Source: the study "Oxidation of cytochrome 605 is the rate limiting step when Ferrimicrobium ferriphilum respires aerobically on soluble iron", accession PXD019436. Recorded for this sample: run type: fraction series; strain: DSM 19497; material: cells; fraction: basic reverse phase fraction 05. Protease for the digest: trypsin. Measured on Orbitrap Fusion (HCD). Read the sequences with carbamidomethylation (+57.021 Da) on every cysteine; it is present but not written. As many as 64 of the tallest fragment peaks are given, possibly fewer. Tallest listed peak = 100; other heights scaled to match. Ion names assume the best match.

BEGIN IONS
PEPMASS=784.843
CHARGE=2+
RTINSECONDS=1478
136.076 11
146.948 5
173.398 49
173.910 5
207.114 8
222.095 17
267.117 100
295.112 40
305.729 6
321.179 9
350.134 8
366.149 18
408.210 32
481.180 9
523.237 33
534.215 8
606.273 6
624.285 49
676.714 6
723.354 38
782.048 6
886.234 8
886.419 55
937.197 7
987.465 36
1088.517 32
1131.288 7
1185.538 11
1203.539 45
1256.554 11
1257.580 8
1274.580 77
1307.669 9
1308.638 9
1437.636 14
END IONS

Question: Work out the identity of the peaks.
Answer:
| m/z | ion |
|---|---|
| 321.179 | y3 +SSK |
| 408.210 | y4 +S |
| 523.237 | y5 +N(deam) |
| 624.285 | y6 +T |
| 723.354 | y7 +V |
| 886.419 | y8 +Y |
| 987.465 | y9 +T |
| 1088.517 | y10 +T |
| 1203.539 | y11 +D |
| 1274.580 | y12 +A |
| 1437.636 | y13 +Y |
| 295.112 | b2 +MY |
| 366.149 | b3 +A |
| 481.180 | b4 +D |
| 606.273 | y6-H2O |
| 1185.538 | y11-H2O |
| 267.117 | a2 |
| 350.134 | int YAD |
| 136.076 | Imm-Y |

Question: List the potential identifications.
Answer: MYADTTYVTN(deam)SSSK
Assignment confidence: 0.99
Also possible: nothing close

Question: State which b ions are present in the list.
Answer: b2, b3 and b4.

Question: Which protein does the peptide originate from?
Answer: N,N-dimethylformamidase beta subunit-like C-terminal domain-containing protein (FEAC_25180, A0A0D8FRJ6), residues 468 to 481.